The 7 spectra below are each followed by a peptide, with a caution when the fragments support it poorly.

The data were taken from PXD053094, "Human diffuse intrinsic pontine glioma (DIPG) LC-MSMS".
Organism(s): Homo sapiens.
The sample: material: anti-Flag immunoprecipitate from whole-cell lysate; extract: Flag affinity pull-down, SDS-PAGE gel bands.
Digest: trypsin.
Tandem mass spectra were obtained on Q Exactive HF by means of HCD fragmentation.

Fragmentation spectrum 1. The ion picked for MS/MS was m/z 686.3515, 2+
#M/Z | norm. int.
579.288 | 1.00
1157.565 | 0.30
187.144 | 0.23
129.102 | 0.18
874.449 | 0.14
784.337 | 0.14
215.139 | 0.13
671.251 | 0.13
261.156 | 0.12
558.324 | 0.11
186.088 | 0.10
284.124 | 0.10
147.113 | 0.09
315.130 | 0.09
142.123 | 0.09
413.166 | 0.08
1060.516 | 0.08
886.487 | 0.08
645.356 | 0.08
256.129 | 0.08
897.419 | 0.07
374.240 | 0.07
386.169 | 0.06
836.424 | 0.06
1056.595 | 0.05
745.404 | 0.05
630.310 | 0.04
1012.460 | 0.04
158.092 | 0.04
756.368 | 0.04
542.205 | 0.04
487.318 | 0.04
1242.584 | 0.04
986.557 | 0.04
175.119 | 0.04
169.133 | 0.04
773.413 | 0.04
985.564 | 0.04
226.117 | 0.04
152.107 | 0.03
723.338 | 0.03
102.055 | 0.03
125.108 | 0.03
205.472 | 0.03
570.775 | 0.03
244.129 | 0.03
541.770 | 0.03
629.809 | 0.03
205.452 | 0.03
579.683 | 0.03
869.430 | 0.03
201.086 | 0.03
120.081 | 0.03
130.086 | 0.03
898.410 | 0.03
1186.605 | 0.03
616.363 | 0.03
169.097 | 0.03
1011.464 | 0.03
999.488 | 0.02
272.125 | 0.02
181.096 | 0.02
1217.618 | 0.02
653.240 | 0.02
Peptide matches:
  LTPE[+57.0215]EEEILNK (75%)
Annotated peaks: [(102.055, "immonium E"), (129.102, "y(1)-18"), (130.086, "y(1)-17"), (147.113, "y(1)"), (187.144, "a(2)"), (215.139, "b(2)"), (244.129, "y(2)-17"), (256.129, "int. PE[+57.0215]-28"), (261.156, "y(2)"), (284.124, "int. PE[+57.0215]"), (374.240, "y(3)"), (413.166, "int. PE[+57.0215]E"), (487.318, "y(4)"), (542.205, "int. PE[+57.0215]EE"), (570.775, "y(9)-17(2+)"), (579.288, "y(9)(2+)"), (616.363, "y(5)"), (629.809, "y(10)(2+)"), (630.310, "y(10)(2+) M+1"), (671.251, "int. PE[+57.0215]EEE"), (745.404, "y(6)"), (784.337, "int. PE[+57.0215]EEEI"), (874.449, "y(7)"), (1060.516, "y(8)"), (1157.565, "y(9)")]

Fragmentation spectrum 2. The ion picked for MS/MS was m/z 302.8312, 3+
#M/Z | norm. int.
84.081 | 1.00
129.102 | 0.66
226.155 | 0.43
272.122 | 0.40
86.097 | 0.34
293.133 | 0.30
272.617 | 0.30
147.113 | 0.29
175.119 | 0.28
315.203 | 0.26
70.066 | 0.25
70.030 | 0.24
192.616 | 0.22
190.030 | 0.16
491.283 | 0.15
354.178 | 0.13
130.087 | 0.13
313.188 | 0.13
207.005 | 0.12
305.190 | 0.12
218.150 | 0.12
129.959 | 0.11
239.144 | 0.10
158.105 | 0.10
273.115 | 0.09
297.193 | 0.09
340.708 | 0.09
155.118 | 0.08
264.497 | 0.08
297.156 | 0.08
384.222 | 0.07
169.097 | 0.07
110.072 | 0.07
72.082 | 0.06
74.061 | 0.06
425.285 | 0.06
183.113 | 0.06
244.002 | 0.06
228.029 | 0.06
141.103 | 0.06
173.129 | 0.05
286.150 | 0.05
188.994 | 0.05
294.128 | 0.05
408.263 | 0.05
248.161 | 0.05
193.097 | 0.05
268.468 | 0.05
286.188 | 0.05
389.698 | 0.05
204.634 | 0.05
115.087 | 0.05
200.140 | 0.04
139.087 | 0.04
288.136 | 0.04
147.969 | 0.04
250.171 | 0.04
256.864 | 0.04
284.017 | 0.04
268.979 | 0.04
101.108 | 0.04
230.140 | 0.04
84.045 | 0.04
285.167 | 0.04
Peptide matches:
  KAPKS[+79.9663]PAK (99%)
Backbone bonds with an ion: 7 of 7
Source protein: Histone H1.4 (H1-4, P10412)
Protein positions: 183-190
Annotated peaks: [(70.066, "immonium P"), (74.061, "y(1)(2+)"), (84.081, "immonium K-17"), (101.108, "a(1)"), (129.102, "y(1)-18"), (130.087, "y(1)-17"), (147.113, "y(1)"), (158.105, "y(3)(2+)"), (183.113, "b(2)-17"), (192.616, "y(4)-98(2+)"), (200.140, "b(2)"), (204.634, "b(4)-17(2+)"), (218.150, "y(2)"), (288.136, "b(5)-17(2+)"), (297.156, "prec-17(3+)"), (297.193, "b(3)"), (305.190, "y(6)-98(2+)"), (315.203, "y(3)"), (340.708, "y(7)-98(2+)"), (354.178, "y(6)(2+)"), (384.222, "y(4)-98"), (389.698, "y(7)(2+)"), (408.263, "b(4)-17"), (425.285, "b(4)")]

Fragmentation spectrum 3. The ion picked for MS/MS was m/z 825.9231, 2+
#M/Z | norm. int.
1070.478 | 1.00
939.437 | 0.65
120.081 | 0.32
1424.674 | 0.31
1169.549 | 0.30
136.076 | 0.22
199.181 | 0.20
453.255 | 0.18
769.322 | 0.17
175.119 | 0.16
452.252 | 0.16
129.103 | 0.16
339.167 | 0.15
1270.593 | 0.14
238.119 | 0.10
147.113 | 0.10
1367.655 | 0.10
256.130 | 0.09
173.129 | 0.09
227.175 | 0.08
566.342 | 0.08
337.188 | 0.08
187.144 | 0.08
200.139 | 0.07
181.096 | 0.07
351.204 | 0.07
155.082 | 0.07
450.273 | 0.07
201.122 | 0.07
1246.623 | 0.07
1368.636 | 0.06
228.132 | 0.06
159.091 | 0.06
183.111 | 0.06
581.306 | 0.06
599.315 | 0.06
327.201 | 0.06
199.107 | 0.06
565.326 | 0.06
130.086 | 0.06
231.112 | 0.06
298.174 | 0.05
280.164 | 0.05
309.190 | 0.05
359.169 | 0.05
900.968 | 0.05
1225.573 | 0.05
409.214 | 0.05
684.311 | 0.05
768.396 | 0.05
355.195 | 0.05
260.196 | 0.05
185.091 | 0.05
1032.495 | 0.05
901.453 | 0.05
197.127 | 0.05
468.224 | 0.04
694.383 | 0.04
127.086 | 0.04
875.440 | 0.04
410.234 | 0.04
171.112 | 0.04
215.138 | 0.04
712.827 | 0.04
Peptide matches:
  LLGPTVMLGGC[+71.0371]EFSR (70%)
Annotated peaks: [(120.081, "immonium F"), (127.086, "int. GP-28"), (155.082, "int. GP"), (171.112, "int. LG"), (173.129, "int. TV-28"), (175.119, "y(1)"), (181.096, "int. PT-18"), (183.111, "int. TV-18"), (199.107, "int. PT"), (199.181, "a(2)"), (201.122, "int. TV"), (227.175, "b(2)"), (238.119, "int. GPT-18"), (256.130, "int. GPT"), (280.164, "int. PTV-18"), (298.174, "int. PTV"), (409.214, "y(3)"), (712.827, "y(13)(2+)"), (769.322, "y(6)"), (939.437, "y(8)"), (1070.478, "y(9)"), (1169.549, "y(10)"), (1270.593, "y(11)"), (1367.655, "y(12)"), (1424.674, "y(13)")]

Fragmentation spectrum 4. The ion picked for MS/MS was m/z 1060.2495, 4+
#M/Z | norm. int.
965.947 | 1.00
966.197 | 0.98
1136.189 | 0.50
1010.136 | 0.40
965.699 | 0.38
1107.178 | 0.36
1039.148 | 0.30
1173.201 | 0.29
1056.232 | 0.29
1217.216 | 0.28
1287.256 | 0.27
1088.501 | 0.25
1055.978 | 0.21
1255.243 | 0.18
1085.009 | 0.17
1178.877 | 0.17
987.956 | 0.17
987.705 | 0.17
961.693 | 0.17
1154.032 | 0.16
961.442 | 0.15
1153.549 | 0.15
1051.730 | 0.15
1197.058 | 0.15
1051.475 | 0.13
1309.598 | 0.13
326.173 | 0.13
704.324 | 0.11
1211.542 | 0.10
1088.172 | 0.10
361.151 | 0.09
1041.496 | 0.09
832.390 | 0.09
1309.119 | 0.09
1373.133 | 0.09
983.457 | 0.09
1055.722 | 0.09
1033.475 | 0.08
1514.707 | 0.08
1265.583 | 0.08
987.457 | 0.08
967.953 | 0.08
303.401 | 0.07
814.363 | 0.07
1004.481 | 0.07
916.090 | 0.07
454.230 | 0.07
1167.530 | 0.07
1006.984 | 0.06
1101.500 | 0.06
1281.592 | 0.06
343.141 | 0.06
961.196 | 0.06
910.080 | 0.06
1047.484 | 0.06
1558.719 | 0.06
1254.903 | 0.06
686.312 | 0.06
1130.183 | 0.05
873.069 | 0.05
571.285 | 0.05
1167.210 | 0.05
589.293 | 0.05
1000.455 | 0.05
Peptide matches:
  FGSSPLDQSGFSPSVQSHSHSFNQSSSSQWR[+14.0157]QGTPSSQR (30%)
Annotated peaks: [(326.173, "int. PLD"), (361.151, "b(4)-18"), (454.230, "int. PLDQ"), (571.285, "b(6)-18"), (589.293, "b(6)"), (686.312, "b(7)-18"), (704.324, "b(7)"), (814.363, "b(8)-18"), (832.390, "b(8)"), (873.069, "y(23)(3+)"), (967.953, "y(17)(2+)"), (987.457, "y(36)(4+)"), (987.705, "y(36)(4+) M+1"), (987.956, "y(36)(4+) M+2"), (1010.136, "y(27)(3+)"), (1039.148, "y(28)(3+)"), (1041.496, "y(18)(2+)"), (1055.722, "prec-18(4+)"), (1055.978, "prec-17(4+)"), (1056.232, "prec-17(4+) M+1"), (1085.009, "y(19)(2+)"), (1088.172, "y(29)(3+)"), (1088.501, "y(29)(3+) M+1"), (1107.178, "y(30)(3+)"), (1136.189, "y(31)(3+)"), (1153.549, "y(20)(2+)"), (1178.877, "y(32)(3+)"), (1197.058, "y(21)(2+)"), (1217.216, "y(33)(3+)"), (1254.903, "y(34)(3+)"), (1255.243, "y(34)(3+) M+1"), (1265.583, "y(22)(2+)"), (1287.256, "y(35)(3+)"), (1309.119, "y(23)(2+)"), (1373.133, "y(24)(2+)"), (1514.707, "y(27)(2+)")]

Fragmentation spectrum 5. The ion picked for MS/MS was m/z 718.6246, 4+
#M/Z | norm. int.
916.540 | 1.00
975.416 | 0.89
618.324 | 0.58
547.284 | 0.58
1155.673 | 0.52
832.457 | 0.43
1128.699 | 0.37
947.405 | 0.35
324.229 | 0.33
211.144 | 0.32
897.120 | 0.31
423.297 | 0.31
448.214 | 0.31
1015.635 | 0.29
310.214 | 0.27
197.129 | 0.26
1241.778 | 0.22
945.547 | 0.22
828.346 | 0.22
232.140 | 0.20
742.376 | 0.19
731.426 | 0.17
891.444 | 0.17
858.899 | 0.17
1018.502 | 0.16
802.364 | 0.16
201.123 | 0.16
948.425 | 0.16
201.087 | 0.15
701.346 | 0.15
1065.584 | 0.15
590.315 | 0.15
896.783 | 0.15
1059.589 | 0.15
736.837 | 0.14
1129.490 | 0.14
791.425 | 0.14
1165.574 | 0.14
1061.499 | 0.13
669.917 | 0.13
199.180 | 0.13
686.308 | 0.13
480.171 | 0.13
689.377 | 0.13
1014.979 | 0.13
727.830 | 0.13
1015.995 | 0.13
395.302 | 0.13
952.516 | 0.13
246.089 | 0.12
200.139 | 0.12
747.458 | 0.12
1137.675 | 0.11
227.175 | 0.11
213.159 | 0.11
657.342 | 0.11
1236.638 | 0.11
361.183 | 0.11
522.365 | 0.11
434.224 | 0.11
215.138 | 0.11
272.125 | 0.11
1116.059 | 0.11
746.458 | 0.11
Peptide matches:
  C[+57.0215]GSRPPPGFPGLETM[+15.9949]LPLLLTAVSEGR picked at isotope +3 (50%)
  C[+57.0215]GSRPPP[+15.9949]GFPGLETMLPLLLTAVSEGR picked at isotope +3 (20%)
  C[+57.0215]GSRPPPGFP[+15.9949]GLETMLPLLLTAVSEGR picked at isotope +3 (20%)
These differ only in where the modification sits.
Source protein: Multifunctional protein CAD (CAD, P27708)
Protein positions: 1696-1722
Annotated peaks (best match): [(232.140, "y(2)"), (324.229, "int. LPL"), (361.183, "y(3)"), (448.214, "y(4)"), (547.284, "y(5)"), (618.324, "y(6)"), (701.346, "y(7)-18"), (832.457, "y(8)"), (945.547, "y(9)"), (1137.675, "y(11)-18"), (1155.673, "y(11)")]

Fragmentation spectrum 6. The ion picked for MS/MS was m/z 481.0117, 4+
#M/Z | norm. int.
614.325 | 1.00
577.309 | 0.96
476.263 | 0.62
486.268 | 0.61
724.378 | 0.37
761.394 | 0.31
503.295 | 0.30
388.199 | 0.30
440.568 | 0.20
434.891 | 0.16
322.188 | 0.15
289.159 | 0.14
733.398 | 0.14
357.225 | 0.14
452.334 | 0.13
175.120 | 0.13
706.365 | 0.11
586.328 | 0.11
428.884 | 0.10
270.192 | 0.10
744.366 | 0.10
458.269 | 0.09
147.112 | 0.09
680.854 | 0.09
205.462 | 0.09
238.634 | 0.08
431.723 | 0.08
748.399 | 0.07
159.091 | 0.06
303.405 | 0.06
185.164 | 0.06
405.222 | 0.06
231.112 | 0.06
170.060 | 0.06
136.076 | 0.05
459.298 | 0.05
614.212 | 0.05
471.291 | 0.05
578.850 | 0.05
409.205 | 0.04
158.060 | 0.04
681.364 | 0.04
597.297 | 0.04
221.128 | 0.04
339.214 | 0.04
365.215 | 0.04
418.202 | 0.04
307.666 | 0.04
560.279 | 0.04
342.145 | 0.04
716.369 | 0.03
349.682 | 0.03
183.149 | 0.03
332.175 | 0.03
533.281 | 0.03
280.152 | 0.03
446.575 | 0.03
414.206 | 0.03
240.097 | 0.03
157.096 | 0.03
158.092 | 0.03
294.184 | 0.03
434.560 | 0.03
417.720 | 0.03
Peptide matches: not identified

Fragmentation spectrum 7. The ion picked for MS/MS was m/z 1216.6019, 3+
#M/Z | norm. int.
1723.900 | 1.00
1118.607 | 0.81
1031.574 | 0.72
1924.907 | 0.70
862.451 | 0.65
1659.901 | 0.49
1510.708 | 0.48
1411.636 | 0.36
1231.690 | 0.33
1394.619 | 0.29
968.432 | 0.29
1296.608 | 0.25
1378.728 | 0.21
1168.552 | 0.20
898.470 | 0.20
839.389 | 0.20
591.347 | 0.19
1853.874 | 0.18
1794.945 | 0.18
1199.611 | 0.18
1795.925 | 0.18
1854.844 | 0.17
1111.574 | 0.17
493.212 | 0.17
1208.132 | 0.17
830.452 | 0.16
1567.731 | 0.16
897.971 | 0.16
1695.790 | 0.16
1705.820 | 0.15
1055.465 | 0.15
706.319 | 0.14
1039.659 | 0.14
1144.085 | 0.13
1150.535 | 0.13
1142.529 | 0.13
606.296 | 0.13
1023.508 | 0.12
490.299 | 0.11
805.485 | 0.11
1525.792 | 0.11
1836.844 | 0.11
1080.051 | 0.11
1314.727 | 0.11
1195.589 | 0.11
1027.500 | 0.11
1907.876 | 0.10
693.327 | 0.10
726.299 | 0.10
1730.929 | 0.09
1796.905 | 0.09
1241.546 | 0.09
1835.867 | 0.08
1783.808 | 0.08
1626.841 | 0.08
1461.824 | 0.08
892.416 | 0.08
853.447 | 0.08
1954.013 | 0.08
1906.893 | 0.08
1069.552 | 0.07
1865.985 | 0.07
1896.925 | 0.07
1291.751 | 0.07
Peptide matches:
  GISEDSHLESLQDVGQSAAPTFM[+15.9949]ISPE[+14.0157]TVTGTGKK (65%)
Annotated peaks: [(490.299, "y(5)"), (493.212, "int. PTFM[+15.9949]"), (591.347, "y(6)"), (606.296, "int. PTFM[+15.9949]I"), (693.327, "int. PTFM[+15.9949]IS"), (706.319, "b(13)(2+)"), (726.299, "b(7)"), (830.452, "y(16)-64(2+)"), (839.389, "b(8)"), (853.447, "y(16)-18(2+)"), (862.451, "y(16)(2+)"), (897.971, "y(17)(2+)"), (898.470, "y(17)(2+) M+1"), (968.432, "b(9)"), (1031.574, "y(10)"), (1055.465, "b(10)"), (1069.552, "y(21)(2+)"), (1118.607, "y(11)"), (1150.535, "b(11)-18"), (1168.552, "b(11)"), (1231.690, "y(12)"), (1296.608, "b(12)"), (1314.727, "y(13)-64"), (1378.728, "y(13)"), (1394.619, "b(13)-17"), (1411.636, "b(13)"), (1510.708, "b(14)"), (1525.792, "y(14)"), (1567.731, "b(15)"), (1626.841, "y(15)"), (1659.901, "y(16)-64"), (1695.790, "b(16)"), (1723.900, "y(16)"), (1730.929, "y(17)-64"), (1794.945, "y(17)"), (1836.844, "b(18)-17"), (1865.985, "y(18)"), (1906.893, "b(19)-18"), (1907.876, "b(19)-17"), (1924.907, "b(19)")]